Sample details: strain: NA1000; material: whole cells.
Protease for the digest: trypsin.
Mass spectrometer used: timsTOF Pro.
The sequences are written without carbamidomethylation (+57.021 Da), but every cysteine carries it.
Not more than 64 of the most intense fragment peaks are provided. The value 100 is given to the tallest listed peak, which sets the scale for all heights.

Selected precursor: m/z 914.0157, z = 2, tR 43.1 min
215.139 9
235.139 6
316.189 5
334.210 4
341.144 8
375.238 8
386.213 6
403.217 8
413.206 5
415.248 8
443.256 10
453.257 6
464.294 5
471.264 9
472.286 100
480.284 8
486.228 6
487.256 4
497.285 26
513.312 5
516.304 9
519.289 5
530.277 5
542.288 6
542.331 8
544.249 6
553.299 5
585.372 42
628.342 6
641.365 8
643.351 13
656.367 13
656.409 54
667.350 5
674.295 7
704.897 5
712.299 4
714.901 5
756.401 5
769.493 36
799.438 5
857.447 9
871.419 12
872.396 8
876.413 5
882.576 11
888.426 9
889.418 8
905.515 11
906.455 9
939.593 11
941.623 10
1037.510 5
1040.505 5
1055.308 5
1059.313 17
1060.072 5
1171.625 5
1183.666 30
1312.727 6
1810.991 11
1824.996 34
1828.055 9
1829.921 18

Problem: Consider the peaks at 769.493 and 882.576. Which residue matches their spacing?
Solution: Here the gap is 113.083, a match for leucine or isoleucine (L/I) with its residue mass of 113.084.

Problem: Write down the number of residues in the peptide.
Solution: 17 residues.

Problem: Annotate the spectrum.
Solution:
472.29	y4
656.41	y6
585.37	y5
769.49	y7
1183.67	y11
656.37	y12²⁺
871.42	b8-NH3
882.58	y8
905.52	precursor-NH3²⁺
939.59	y9
215.14	b2
516.30	b5
888.43	b8
403.22	b4
375.24	y3
316.19	b3
1040.51	b10-H2O
1171.63	b11

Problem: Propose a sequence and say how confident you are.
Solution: TLTSLQDEGLIALPTVR
Posterior probability: 0.99